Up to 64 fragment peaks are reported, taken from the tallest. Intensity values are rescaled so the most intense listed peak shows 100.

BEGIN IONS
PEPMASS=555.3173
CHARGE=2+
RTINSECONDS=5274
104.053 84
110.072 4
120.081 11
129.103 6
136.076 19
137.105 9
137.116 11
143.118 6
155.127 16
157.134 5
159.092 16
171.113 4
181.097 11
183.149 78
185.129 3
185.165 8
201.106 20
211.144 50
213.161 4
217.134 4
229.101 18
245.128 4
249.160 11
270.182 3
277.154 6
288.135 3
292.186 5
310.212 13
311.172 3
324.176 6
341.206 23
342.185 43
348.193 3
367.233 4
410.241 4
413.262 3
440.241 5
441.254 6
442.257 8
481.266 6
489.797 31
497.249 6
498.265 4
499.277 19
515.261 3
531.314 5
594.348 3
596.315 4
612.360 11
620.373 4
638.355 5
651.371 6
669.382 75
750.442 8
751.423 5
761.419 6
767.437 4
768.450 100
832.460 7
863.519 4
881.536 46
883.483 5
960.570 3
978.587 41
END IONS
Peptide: MPIVGLGTWK[+8.0142]
Estimated probability: 99%
Cleavages seen: 9 of 9 | Source protein: Aldo-keto reductase family 1 member B10 (AKR1B10, O60218) | Residues the ladder does not order: none
Interpreted peaks: 155.13 y1, 341.21 y2, 442.26 y3, 499.28 y4, 612.36 y5, 669.38 y6, 768.45 y7, 881.54 y8, 978.59 y9, 489.80 y9^2, 229.10 b2, 342.19 b3, 441.25 b4, 137.12 y1-H2O, 481.27 y4-H2O, 594.35 y5-H2O, 651.37 y6-H2O, 750.44 y7-H2O, 863.52 y8-H2O, 960.57 y9-H2O, 324.18 b3-H2O, 751.42 b8-H2O, 201.11 a2, 413.26 a4, 143.12 GL-CO internal, 171.11 GL internal, 183.15 PI-CO internal, 185.17 IV-CO internal, 211.14 PI internal, 213.16 IV internal, 270.18 IVG internal, 288.14 TW internal, 310.21 PIV internal, 367.23 PIVG internal, 104.05 imm M, 159.09 imm W

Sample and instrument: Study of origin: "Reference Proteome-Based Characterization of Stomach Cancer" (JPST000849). The sample comes from Homo sapiens. The digesting enzyme was trypsin. The peptide ions were fragmented by HCD; the mass spectrometer was Q Exactive.